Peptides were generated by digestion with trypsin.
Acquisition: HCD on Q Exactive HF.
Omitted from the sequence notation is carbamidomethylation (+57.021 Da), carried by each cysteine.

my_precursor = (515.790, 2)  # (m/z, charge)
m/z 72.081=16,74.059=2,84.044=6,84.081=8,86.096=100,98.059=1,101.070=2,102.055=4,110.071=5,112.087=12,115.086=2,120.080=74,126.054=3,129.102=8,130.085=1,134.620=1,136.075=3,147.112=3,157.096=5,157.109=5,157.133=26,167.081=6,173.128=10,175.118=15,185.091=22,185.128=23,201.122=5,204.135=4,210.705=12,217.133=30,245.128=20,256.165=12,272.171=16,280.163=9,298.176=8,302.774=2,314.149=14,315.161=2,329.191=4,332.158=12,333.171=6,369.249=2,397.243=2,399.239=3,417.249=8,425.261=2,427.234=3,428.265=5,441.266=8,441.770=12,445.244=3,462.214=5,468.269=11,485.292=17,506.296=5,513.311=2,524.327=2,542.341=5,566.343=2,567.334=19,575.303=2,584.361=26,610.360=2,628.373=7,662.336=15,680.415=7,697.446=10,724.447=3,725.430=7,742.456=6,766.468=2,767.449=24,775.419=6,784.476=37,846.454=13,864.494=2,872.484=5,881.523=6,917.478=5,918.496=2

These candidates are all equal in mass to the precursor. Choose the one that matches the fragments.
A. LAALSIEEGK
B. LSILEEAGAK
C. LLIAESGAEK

Answer: A (LAALSIEEGK).

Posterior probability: 99%
Ion assignments:
m/z 84.044: immonium E-H2O
m/z 84.081: immonium K-NH3
m/z 86.096: immonium L/I
m/z 102.055: immonium E
m/z 129.102: y1-H2O
m/z 130.085: y1-NH3
m/z 147.112: y1
m/z 157.133: a2
m/z 185.128: b2
m/z 204.135: y2
m/z 256.165: b3
m/z 315.161: y3-H2O
m/z 333.171: y3
m/z 369.249: b4
m/z 462.214: y4
m/z 575.303: y5
m/z 662.336: y6
m/z 775.419: y7
m/z 846.454: y8
m/z 917.478: y9